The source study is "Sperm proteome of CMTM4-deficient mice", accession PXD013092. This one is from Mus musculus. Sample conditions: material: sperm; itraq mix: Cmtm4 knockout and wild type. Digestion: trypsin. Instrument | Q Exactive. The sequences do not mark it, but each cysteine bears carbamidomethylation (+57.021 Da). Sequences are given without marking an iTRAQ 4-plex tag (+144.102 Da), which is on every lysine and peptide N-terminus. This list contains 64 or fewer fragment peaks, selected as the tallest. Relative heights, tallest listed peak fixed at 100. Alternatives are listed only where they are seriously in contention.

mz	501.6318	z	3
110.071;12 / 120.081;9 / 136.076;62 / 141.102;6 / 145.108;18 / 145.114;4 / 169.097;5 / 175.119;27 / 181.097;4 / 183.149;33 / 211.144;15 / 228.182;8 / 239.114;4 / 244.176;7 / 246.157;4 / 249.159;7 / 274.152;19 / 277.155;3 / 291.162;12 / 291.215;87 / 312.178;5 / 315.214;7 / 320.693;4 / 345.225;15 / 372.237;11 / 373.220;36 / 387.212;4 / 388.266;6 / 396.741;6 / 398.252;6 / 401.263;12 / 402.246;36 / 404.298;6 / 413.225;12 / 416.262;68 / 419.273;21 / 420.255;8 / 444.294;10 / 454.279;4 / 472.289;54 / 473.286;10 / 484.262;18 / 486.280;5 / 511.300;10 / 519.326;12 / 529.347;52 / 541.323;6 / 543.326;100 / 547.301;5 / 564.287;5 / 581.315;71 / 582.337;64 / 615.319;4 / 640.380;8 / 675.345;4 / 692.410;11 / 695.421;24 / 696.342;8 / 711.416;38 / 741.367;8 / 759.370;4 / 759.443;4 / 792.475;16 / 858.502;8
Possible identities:
* EVVAPAPLYQK	99%
Calculated mass: 1501.8748 Da
Precursor mass error: -0.8 ppm
Backbone bonds with an ion: 10 of 10
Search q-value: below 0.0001
Protein match: Leucine rich repeat containing 37A (Lrrc37a, B1AWG4)
Organism: Mus musculus
Order not shown by the fragments: none
Ion assignments:
mz,ion
136.076,imm(Y)
141.102,internal AP-CO
145.108,whole tag
169.097,internal AP
183.149,internal PL-CO
211.144,internal PL
246.157,a1+
249.159,internal LY-CO
274.152,b1+
277.155,internal LY
291.215,y1+
345.225,a2+
373.220,b2+
396.741,y5++
401.263,y2-H2O+
402.246,y2-NH3+
419.273,y2+
444.294,a3+
454.279,b3-H2O+
472.289,b3+
543.326,b4+
582.337,y3+
640.380,b5+
695.421,y4+
711.416,b6+
792.475,y5+